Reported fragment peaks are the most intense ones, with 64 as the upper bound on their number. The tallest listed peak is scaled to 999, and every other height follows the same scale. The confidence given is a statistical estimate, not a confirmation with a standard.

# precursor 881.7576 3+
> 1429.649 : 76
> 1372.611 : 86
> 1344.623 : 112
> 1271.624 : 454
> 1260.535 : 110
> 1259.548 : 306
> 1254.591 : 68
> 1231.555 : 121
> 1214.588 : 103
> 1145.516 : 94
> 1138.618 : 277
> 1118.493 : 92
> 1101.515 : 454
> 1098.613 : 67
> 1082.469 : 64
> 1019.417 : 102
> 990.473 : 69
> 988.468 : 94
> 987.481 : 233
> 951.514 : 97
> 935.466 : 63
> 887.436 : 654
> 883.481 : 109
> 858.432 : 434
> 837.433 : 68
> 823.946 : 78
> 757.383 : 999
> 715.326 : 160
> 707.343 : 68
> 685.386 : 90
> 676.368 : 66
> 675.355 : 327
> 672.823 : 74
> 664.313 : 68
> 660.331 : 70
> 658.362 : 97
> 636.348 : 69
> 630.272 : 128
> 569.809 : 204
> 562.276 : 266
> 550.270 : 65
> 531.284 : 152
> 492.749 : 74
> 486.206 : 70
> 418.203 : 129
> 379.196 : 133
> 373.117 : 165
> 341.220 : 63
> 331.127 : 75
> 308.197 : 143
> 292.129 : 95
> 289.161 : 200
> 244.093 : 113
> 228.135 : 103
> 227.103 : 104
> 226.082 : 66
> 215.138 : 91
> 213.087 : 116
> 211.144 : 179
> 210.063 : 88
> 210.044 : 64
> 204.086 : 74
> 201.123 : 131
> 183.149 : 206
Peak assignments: 289.161 y2 | 418.203 y3 | 531.284 y4 | 660.331 y5 | 757.383 y6 | 379.196 y6++ | 858.432 y7 | 987.481 y8 | 1101.515 y9 | 1214.588 y10 | 1271.624 y11 | 292.129 b2 | 562.276 b4 | 675.355 b5 | 887.436 b7 | 492.749 b8++ | 1259.548 b10 | 630.272 b10++ | 1429.649 b12 | 715.326 b12++ | 1254.591 y11-NH3 | 1231.555 a10 | 183.149 internal IP-CO | 211.144 internal IP | 213.087 internal PD | 226.082 internal NE-H2O | 227.103 internal PE | 228.135 internal LN | 244.093 internal NE | 373.117 internal DPC[Carbamidomethyl]
First choice: YQNRIPDPC[Carbamidomethyl]N[Deamidated]IGLNETPEIENR (high)
Elemental formula: C111H175N33O40S; Matched intensity: 68%; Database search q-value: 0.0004; Source protein: ATP synthase subunit d, mitochondrial (atp-5, Q17763)

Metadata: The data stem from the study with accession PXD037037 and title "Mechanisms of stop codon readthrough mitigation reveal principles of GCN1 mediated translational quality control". Species listed for the study: Caenorhabditis elegans and Homo sapiens. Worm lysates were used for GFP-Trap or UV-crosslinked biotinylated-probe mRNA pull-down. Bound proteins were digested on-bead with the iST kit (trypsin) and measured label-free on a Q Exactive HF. Proteolysis: trypsin. Precursors were fragmented using HCD; instrument: Q Exactive HF.